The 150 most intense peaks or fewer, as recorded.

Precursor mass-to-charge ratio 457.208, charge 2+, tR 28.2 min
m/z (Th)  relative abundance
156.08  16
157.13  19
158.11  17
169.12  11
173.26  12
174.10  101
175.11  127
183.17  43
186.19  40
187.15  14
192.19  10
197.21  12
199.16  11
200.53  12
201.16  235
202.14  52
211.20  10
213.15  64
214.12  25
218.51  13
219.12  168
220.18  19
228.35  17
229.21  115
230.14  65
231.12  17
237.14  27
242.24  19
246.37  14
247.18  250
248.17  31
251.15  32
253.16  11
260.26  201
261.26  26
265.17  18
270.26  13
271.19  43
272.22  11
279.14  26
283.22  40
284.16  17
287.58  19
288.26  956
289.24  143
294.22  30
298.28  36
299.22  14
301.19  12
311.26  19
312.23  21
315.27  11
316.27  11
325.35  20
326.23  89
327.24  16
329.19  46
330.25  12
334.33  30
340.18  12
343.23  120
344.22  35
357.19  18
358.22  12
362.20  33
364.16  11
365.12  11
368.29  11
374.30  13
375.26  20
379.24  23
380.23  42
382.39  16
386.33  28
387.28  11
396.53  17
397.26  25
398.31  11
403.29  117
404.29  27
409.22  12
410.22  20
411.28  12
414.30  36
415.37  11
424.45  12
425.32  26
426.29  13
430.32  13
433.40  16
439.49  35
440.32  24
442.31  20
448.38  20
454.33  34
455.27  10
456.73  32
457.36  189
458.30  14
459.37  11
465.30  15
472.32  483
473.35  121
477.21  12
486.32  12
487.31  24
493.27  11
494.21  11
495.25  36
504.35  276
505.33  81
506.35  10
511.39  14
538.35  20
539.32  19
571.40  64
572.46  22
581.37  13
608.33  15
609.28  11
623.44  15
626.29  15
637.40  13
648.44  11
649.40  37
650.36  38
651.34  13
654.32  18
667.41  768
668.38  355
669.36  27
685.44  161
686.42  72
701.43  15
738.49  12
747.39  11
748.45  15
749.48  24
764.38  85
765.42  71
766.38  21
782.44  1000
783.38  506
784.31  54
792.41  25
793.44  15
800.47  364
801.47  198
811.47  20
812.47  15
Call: MDYTDIR
ID confidence: 0.99
Other candidates: none
Modified residues: none
Chemical formula: C38H60N10O14S
Intensity explained: 50%
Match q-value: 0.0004
Measured neutral mass: 912.401 Da
Order not fixed by the main ion series: none
Peak identities:
- 175.11: y1
- 219.12: a2
- 229.21: b2-H2O
- 247.18: b2
- 271.19: y2-NH3
- 288.26: y2
- 403.29: y3
- 404.29: y3 isotope
- 487.31: y4-NH3
- 504.35: y4
- 505.33: y4 isotope
- 649.40: y5-H2O
- 650.36: y5-NH3
- 651.34: y5-NH3 isotope
- 667.41: y5
- 668.38: y5 isotope
- 764.38: y6-H2O
- 782.44: y6
- 783.38: y6 isotope

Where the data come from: Sample details: organism: enrichment culture (Acetobacterium wieringae and Comamonas sp.); material: cells; medium: H2/bicarbonate minimal medium; treatment: no isoprene; time: 10 days. The enzyme used for digestion was trypsin. Acquired on Orbitrap Fusion Lumos with HCD. Fragment tolerance: 0.5 m/z.